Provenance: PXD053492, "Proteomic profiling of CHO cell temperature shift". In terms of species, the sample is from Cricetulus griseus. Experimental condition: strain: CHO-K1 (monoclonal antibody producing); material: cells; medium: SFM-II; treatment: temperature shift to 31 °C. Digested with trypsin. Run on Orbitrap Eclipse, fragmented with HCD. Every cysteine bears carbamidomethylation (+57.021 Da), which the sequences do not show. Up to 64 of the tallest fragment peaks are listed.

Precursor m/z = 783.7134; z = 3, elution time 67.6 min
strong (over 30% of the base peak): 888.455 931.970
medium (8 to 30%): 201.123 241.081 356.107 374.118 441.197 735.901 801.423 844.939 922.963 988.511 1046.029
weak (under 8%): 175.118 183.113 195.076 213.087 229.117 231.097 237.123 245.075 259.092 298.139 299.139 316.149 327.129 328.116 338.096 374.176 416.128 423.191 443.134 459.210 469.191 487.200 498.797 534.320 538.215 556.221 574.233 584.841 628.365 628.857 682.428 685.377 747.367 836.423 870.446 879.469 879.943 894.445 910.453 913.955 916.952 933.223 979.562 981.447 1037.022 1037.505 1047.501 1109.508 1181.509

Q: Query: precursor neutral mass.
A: The m/z less the proton mass (1.00728), all multiplied by 3, is 2348.118 Da.

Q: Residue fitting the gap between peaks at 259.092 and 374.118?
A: A residue mass of 115.027, that of aspartate (D), matches the observed gap of 115.026.

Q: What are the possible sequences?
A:
* EEDISSSMTNSTAASRPPVTLR (confidence 0.99)

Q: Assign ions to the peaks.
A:
175.12  y1
183.11  internal-IS-H2O
201.12  internal-IS
229.12  internal-DI
231.10  a2
241.08  b2-H2O
245.08  internal-ED
259.09  b2
298.14  internal-DIS-H2O
316.15  internal-DIS
356.11  b3-H2O
374.12  b3
459.21  a4
469.19  b4-H2O
487.20  b4
498.80  y9++
534.32  y10++
556.22  b5-H2O
574.23  b5
584.84  y11++
682.43  y6
685.38  y13++
735.90  y14++
801.42  y15++
836.42  y16-NH3++
844.94  y16++
879.94  y17-NH3++
888.46  y17++
922.96  y18-H2O++
931.97  y18++
979.56  y9-NH3
988.51  y19++
1037.02  y20-H2O++
1037.51  y20-NH3++
1046.03  y20++

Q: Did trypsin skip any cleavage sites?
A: None.

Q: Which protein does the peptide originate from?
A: Poly(RC)-binding protein 2 isoform X1 (Pcbp2, A0A9J7GRG9), residues 80 to 101; it is shared, with other genes numbering 1.